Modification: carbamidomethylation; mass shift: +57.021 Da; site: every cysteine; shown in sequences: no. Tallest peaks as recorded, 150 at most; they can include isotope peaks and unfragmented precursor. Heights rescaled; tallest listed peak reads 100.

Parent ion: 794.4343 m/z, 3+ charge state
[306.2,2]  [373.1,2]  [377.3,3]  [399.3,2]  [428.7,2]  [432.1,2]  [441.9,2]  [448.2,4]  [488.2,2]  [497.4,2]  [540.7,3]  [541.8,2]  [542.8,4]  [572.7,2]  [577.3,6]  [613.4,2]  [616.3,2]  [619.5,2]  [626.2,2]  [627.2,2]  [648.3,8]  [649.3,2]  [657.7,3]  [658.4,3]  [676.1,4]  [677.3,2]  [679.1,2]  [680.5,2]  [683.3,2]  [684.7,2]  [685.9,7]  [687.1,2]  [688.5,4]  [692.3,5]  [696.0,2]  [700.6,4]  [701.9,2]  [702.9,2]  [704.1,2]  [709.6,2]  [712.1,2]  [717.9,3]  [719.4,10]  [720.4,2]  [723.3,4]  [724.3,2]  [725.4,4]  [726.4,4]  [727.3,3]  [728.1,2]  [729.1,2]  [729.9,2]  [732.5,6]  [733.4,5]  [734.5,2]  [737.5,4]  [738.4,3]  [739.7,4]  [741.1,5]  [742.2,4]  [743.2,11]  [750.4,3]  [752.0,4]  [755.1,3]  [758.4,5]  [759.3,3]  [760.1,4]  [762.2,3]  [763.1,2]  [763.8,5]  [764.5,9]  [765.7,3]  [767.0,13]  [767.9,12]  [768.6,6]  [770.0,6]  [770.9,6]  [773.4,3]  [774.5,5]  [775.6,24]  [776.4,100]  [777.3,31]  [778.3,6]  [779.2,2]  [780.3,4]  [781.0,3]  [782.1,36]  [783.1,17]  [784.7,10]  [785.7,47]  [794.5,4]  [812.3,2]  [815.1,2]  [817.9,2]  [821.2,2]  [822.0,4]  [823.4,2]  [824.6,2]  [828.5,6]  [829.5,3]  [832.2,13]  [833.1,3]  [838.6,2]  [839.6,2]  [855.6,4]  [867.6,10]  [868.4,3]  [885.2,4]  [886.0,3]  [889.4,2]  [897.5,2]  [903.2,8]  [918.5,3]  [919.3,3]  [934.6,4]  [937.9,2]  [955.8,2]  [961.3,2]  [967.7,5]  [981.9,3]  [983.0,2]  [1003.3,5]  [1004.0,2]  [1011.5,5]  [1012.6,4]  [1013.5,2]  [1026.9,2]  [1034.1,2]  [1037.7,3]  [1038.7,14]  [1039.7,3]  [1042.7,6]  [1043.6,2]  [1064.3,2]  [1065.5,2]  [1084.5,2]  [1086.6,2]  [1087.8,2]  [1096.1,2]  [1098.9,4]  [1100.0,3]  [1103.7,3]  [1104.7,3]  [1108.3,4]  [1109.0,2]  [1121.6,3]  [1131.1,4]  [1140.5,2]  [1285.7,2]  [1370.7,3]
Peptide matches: {"ALLSEVLERPELLQAAAEAAMR": "very strong"}
PTMs: none | Elemental formula: C103H177N29O33S | Precursor mass error: +1.1 ppm | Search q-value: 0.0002 | Protein match: Uncharacterized protein (CHLRE_06g303850v5, A0A2K3DR53) | Position in protein: 414-435 | Species: Chlamydomonas reinhardtii | Neutral mass: 2380.281 Da
Ion assignments:
377.3  y3
448.2  y4
577.3  y5
648.3  y6
719.4  y7
918.5  y9
1370.7  y13
613.4  b6
726.4  b7
855.6  b8
1011.5  b9
832.2  b15++
867.6  b16++
1038.7  b20++
649.3  y6 M+1
720.4  y7 M+1
727.3  b7 M+1
1012.6  b9 M+1

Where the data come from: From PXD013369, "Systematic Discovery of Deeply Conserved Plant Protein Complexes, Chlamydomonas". The specimen is from Chlamydomonas reinhardtii. Sample details: run type: fraction series; strain: UTEX 2337 (cell wall-less); material: whole cells; extract: nuclear extract (CelLytic PN kit); method: size exclusion fractionation (BioSep-SEC-s4000), Orbitrap Fusion; fraction: 14. Enzyme used for proteolysis: trypsin. Fragment masses are of low resolution, good to about 0.5 m/z.